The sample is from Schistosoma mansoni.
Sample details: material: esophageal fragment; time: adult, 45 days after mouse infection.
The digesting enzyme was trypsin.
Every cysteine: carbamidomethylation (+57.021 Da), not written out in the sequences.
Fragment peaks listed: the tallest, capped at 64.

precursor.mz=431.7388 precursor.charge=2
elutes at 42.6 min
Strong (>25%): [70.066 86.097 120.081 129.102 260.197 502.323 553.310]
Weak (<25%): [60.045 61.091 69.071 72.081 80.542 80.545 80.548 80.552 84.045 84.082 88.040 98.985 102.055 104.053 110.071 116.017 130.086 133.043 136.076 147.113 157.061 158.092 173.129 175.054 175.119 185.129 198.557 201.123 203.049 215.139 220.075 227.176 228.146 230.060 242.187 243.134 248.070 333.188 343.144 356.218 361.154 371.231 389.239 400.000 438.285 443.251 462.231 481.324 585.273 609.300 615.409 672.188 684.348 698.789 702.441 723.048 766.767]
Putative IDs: {"CSILELK": "99%"}
Mods: only the fixed ones
Formula: C37H67N9O12S
Monoisotopic mass: 861.4630 Da
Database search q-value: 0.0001
Source protein: Venom allergen-like protein 12 (Q1WIQ4)
Protein positions: 183-189
Residues whose order the peaks leave open: none
Ions assigned:
| m/z | ion |
|---|---|
| 147.113 | y_1 |
| 260.197 | y_2 |
| 389.239 | y_3 |
| 502.323 | y_4 |
| 615.409 | y_5 |
| 702.441 | y_6 |
| 248.070 | b_2 |
| 361.154 | b_3 |
| 129.102 | y_1-H2O |
| 130.086 | y_1-NH3 |
| 242.187 | y_2-H2O |
| 371.231 | y_3-H2O |
| 230.060 | b_2-H2O |
| 343.144 | b_3-H2O |
| 585.273 | b_5-H2O |
| 133.043 | a_1 |
| 220.075 | a_2 |
| 173.129 | int(SI-CO) |
| 201.123 | int(SI) |
| 215.139 | int(LE-CO) |
| 227.176 | int(IL) |
| 243.134 | int(LE) |
| 356.218 | int(ILE) |
| 443.251 | int(SILE) |
| 60.045 | imm. S |
| 84.045 | imm. E-H2O |
| 84.082 | imm. K-NH3 |
| 86.097 | imm. L/I |
| 102.055 | imm. E |
Further peaks fit a co-eluting peptide: RAPIDMFEGTR, 3+, precursor 431.55. Ions: y_1 175.119, b_2 228.146, y_3 333.188, b_4 438.285, y_4 462.231, b_5 553.310, y_5 609.300, b_6 684.348